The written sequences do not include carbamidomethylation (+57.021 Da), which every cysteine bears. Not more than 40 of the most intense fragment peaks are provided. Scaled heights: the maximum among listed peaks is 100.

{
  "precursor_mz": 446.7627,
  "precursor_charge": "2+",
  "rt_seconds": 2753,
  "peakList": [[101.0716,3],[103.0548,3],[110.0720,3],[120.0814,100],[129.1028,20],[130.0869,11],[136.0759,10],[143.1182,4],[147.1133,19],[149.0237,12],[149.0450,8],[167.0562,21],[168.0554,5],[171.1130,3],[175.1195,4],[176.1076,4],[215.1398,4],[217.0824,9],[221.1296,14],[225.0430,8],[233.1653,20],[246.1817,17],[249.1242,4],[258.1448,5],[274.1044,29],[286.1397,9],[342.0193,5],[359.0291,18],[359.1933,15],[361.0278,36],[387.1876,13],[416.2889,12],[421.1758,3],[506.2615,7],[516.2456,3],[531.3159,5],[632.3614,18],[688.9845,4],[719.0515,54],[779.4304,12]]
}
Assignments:
y(1) 147.1133
y(2) 246.1817
y(4) 416.2889
y(5) 531.3159
y(6) 632.3614
y(7) 779.4304
y(1)-H2O 129.1028
y(1)-NH3 130.0869
b(5)-H2O 516.2456
a(2) 233.1653
internal TN[+0.9840]G 274.1044
internal N[+0.9840]GL 286.1397
internal TN[+0.9840]GL 387.1876
internal FTN[+0.9840]G 421.1758
Imm-F 120.0814
Potential peptides: {"IFTN[+0.9840]GLVK": 0.99}
Molecular formula: C42H69N9O12 | Calculated mass: 891.5066 Da | Explained intensity: 53% | Bond coverage: 6 of 7 | Protein match: Ion-translocating oxidoreductase complex subunit E (rnfE, A0AA87NNU9) | Position in protein: 7-14 | Measured neutral mass: 891.511 Da | Residues whose order the peaks leave open: G5-L6

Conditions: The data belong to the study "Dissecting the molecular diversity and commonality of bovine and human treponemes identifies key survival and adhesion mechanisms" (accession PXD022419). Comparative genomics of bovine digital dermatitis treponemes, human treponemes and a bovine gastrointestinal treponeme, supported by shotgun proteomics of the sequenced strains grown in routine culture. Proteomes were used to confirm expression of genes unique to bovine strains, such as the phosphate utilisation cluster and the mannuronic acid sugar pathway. Conditions of this sample: organism: Treponema sp. T19; material: cell pellet. Digest: trypsin. Acquired on Q Exactive.